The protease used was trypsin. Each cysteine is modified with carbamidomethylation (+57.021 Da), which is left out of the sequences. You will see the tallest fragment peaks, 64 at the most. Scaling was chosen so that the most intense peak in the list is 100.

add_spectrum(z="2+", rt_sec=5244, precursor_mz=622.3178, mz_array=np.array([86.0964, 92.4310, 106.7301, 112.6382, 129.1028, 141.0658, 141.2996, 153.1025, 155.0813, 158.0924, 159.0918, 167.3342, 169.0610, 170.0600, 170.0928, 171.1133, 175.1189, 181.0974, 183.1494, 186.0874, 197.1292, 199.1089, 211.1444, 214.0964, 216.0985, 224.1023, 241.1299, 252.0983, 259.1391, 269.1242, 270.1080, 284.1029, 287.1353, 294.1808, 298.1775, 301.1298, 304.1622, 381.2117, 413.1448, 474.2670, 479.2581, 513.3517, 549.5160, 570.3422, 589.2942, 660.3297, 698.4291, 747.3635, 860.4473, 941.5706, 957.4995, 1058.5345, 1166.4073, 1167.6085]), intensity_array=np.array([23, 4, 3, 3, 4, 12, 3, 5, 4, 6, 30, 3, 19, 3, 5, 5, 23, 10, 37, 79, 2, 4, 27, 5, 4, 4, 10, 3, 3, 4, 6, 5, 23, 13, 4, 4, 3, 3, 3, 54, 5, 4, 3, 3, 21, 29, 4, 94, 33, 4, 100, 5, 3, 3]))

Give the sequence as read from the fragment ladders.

The 2+ precursor at m/z 622.3178 corresponds to a neutral mass of 1242.621 Da.

y-ion series, C-terminus onward, starting at 19.018 (water plus a proton):
y1 175.1189: +156.1011 = R
y2 304.1622: +129.0433 = E
y4 474.2670: +170.1048 = a gap, perhaps A + V, or G + L/I
y5 589.2942: +115.0272 = D
y6 660.3297: +71.0355 = A
y7 747.3635: +87.0338 = S
y8 860.4473: +113.0838 = L/I
y9 957.4995: +97.0522 = P
From the last y ion to the intact peptide (MH+): 286.13 = a gap (residues unknown)

b series | from N-terminus | start H+ (1.007):
b2 186.0874: +185.0801 = a gap, perhaps A + N, or G + Q
b3 287.1353: +101.0479 = T

What the steps support is (185.0801 Da)TPLSAD(170.1048 Da)ER; they leave the rest open. Leu and Ile weigh the same, so both are written L.

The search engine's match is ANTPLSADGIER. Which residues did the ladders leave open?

- AN: calculated 185.080, observed 185.0801
- GI: calculated 170.106, observed 170.1048
Peptide mass: 1242.620 Da (calculated).

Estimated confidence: 99%
What each peak is:
175.1189: y1 +R
304.1622: y2 +E
474.2670: y4 +GI
589.2942: y5 +D
660.3297: y6 +A
747.3635: y7 +S
860.4473: y8 +L
957.4995: y9 +P
479.2581: y9++
186.0874: b2 +AN
287.1353: b3 +T
169.0610: b2-NH3
269.1242: b3-H2O
270.1080: b3-NH3
158.0924: a2
259.1391: a3
171.1133: int. GI
181.0974: int. TP-H2O
183.1494: int. PL-CO
199.1089: int. TP
211.1444: int. PL
216.0985: int. NT
298.1775: int. PLS
86.0964: Imm-L/I